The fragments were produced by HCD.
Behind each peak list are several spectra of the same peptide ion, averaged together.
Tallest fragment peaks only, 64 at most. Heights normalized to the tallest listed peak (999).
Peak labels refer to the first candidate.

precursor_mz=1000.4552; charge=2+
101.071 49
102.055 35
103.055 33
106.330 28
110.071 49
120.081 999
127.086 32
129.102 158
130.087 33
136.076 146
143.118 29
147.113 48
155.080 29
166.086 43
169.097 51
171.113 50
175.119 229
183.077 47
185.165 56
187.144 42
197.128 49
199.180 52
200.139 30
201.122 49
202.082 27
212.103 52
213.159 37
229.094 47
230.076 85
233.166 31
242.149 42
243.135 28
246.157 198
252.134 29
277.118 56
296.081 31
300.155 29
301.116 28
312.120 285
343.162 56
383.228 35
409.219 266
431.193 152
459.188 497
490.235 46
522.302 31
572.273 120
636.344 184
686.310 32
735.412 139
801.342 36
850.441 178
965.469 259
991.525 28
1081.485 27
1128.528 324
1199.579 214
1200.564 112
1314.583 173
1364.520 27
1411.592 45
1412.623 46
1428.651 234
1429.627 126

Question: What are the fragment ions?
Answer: 175.119 y1 +R, 246.157 y2 +A, 409.219 y3 +Y, 522.302 y4 +L, 636.344 y5 +N, 735.412 y6 +V, 850.441 y7 +D, 965.469 y8 +D, 1128.528 y9 +Y, 1199.579 y10 +A, 1314.583 y11 +D, 1428.651 y12 +N, 183.077 b2 +Q(-17.03)A, 312.120 b3 +E, 459.188 b4 +F, 572.273 b5 +L, 686.310 b6 +N, 801.342 b7 +D, 1411.592 y12-NH3, 155.080 a2, 431.193 a4, 202.082 int ND-CO, 230.076 int ND, 277.118 int EF, 301.116 int NDA, 343.162 int LND, 490.235 int FLND, 102.055 immonium E, 120.081 immonium F, 136.076 immonium Y, 1200.564 y10 iso1

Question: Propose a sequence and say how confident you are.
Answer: Q(-17.03)AEFLNDAYDDVNLYAR [firm, 99%]

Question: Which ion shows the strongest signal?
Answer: m/z 120.081 is labelled immonium F, which refers to the immonium ion of phenylalanine.

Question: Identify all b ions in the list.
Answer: b2, b3, b4, b5, b6 and b7.

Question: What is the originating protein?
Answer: Ribosomal-protein-serine acetyltransferase (rimL, P13857), residues 158 to 174.

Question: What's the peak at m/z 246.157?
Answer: The m/z 246.157 peak is y2, meaning the last 2 residues (AR), charge 1+.